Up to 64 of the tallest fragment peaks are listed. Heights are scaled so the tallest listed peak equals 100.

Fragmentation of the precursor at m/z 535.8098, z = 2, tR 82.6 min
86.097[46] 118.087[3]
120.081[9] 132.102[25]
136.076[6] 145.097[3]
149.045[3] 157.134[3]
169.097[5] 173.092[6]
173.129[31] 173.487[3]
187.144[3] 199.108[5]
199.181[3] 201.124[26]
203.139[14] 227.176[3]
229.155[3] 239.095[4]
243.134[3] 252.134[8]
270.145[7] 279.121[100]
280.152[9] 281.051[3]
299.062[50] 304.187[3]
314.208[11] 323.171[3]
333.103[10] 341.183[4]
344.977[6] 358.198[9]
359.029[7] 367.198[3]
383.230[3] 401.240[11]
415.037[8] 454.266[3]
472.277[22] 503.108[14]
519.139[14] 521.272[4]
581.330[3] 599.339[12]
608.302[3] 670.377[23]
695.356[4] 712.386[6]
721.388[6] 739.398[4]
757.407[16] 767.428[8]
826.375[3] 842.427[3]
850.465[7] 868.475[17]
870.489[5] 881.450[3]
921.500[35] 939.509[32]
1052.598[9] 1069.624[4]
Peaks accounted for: 86.097: Imm-L/I; 921.500: b_10-H2O; 939.509: b_10; 173.129: a_2; 201.124: b_2; 132.102: y_1; 670.377: y_7; 472.277: y_5; 868.475: b_9; 757.407: y_8; 203.139: y_2; 599.339: b_6; 314.208: b_3; 401.240: b_4; 767.428: b_8; 252.134: internal TPA-H2O; 850.465: b_9-H2O; 270.145: internal TPA; 173.092: internal AT; 870.489: y_9; 169.097: internal PA; 199.108: internal PT; 739.398: y_8-H2O; 341.183: internal PATA; 454.266: y_5-H2O; 581.330: b_6-H2O; 367.198: internal PTPA; 199.181: internal LL-CO; 145.097: internal AT-CO; 304.187: y_3; 383.230: b_4-H2O; 227.176: internal LL
Suggested sequence: SLLSPTPATAL - very strong
Chemical formula: C48H83N11O16
Theoretical neutral mass: 1069.6019 Da
Precursor error: +2.9 ppm
Bond coverage: 7 of 10
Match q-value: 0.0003
Organism: Homo sapiens
Measured neutral mass: 1069.605 Da
Residues the ladder does not order: S1-L2, P5-T6, P7-A8

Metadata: Sampled organism(s): Homo sapiens. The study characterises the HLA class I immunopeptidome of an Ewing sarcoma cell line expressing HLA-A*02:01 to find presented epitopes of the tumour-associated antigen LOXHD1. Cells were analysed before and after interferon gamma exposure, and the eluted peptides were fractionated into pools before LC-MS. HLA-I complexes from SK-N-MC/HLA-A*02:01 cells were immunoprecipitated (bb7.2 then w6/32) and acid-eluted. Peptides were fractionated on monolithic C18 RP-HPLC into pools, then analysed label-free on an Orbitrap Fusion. Was there a digestion step? No, the peptides were measured without protease treatment. MS/MS acquired on Orbitrap Fusion.